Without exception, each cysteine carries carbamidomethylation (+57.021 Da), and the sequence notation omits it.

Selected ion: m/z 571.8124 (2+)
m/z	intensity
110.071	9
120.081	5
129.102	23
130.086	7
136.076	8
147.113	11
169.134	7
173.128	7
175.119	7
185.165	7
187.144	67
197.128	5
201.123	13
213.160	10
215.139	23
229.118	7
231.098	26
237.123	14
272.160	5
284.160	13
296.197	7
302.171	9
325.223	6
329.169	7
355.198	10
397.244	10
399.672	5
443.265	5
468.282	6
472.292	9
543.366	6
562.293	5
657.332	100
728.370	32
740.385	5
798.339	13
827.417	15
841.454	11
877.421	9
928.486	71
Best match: TISLAPSSPNR
Assignment confidence: near certain
Also possible: none
Mods: none
Calculated monoisotopic mass: 1141.6091 Da
Matched intensity: 63%
Backbone bonds with an ion: 5 of 10
Neutral mass: 1141.610 Da
Order not fixed by the main ion series: T1-I2, P6-N10
Identified fragments: y6 = 657.332, y9 = 928.486, a2 = 187.144, y7 = 728.370, b2 = 215.139, int IS = 201.123, b3-H2O = 284.160, y8 = 841.454, b4-H2O = 397.244, b3 = 302.171, y6^2 = 329.169, int IS-CO = 173.128, y1 = 175.119, b5-H2O = 468.282, b2-H2O = 197.128, int SLA = 272.160

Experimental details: The study's record names Sulfurospirillum multivorans and Sulfurospirillum cavolei NBRC 109482. Conditions of this sample: material: cells; extract: crude extract, short SDS gel cleanup. The sample was digested using trypsin. The spectra come from Orbitrap Fusion, and fragmentation was by HCD.